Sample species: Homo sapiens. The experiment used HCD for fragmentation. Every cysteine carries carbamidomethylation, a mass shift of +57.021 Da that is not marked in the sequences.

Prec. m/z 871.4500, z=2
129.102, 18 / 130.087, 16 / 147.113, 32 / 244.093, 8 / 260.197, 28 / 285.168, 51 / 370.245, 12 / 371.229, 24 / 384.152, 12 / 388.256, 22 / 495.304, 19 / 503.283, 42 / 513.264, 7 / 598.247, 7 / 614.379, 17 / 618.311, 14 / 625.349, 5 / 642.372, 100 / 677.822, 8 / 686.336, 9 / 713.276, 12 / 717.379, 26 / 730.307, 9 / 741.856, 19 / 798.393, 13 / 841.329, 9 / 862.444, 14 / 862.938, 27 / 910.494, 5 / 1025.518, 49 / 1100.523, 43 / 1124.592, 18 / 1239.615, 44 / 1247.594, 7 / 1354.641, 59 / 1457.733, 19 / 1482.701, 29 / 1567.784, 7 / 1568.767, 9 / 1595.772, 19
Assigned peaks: 147.113 is y1 | 260.197 is y2 | 388.256 is y3 | 503.283 is y4 | 618.311 is y5 | 717.379 is y6 | 1100.523 is y10 | 1247.594 is y11 | 1457.733 is y13 | 285.168 is b3 | 495.304 is b5 | 642.372 is b6 | 910.494 is b9 | 1025.518 is b10 | 513.264 is b10++ | 1124.592 is b11 | 1239.615 is b12 | 1354.641 is b13 | 677.822 is b13++ | 1482.701 is b14 | 741.856 is b14++ | 1595.772 is b15 | 798.393 is b15++ | 129.102 is y1-H2O | 130.087 is y1-NH3 | 370.245 is y3-H2O | 371.229 is y3-NH3 | 625.349 is b6-NH3 | 614.379 is a6 | 1567.784 is a15 | 862.444 is prec-H2O++ | 862.938 is prec-NH3++ | 244.093 is DQ internal | 384.152 is PGND internal | 598.247 is PGNDVD internal
Rank 1: AGRPLFPGNDVDDQLK
Estimated probability: 0.99
Formula: C76H120N22O25
Theoretical neutral mass: 1740.8795 Da
Mass error: +3.4 ppm
Matched intensity: 95%
Bonds covered: 10 of 15
Order taken from the database: A1-R3, P4-L5, P7-N9